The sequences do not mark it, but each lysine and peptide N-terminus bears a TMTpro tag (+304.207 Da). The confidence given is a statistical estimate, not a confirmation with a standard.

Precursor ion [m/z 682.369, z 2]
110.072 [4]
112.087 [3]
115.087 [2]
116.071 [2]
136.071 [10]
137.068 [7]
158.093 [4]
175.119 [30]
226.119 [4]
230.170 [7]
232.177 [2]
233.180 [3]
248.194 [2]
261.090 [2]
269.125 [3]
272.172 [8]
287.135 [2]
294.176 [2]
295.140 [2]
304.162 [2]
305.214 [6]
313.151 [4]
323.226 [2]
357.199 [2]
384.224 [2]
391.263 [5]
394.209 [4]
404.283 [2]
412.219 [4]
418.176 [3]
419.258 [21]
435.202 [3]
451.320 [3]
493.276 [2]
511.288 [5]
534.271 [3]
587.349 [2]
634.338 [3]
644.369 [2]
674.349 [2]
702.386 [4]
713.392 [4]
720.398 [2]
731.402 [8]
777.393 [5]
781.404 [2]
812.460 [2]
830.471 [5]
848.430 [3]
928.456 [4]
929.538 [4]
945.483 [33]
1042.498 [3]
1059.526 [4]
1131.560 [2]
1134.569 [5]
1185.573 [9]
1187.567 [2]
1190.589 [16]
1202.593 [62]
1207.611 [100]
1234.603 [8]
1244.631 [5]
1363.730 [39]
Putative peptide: NPAGSVVMER
Certainty: almost certain, 99%
Could also be: none found
Modified residues: only the fixed ones | Backbone bonds with an ion: 9 of 9 | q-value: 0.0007 | Organism: Homo sapiens | Precursor neutral mass: 1362.723 Da | Stretches of unproven order: none
Marked peaks: 175.12: y1 | 304.16: y2 | 435.20: y3 | 534.27: y4 | 777.39: y7 | 848.43: y8 | 945.48: y9 | 419.26: b1 | 587.35: b3 | 644.37: b4 | 731.40: b5 | 830.47: b6 | 929.54: b7 | 158.09: y1-NH3 | 287.14: y2-NH3 | 418.18: y3-NH3 | 928.46: y9-NH3 | 713.39: b5-H2O | 812.46: b6-H2O | 391.26: a1 | 1363.73: precursor | 226.12: int(PAG) | 313.15: int(PAGS) | 412.22: int(PAGSV) | 511.29: int(PAGSVV) | 112.09: immonium R-NH3 | 305.21: whole tag

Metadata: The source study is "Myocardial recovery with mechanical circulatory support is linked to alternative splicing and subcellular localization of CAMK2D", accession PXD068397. Taxon: Homo sapiens. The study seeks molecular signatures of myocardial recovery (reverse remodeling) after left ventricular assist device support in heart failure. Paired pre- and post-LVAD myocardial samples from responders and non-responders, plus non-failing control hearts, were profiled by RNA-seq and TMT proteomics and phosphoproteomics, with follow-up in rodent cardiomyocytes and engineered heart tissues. Proteins were proteolysed with trypsin. Measured on Q Exactive HF-X. Multiply charged fragments may be listed at their singly charged m/z, since the data were charge-deconvoluted.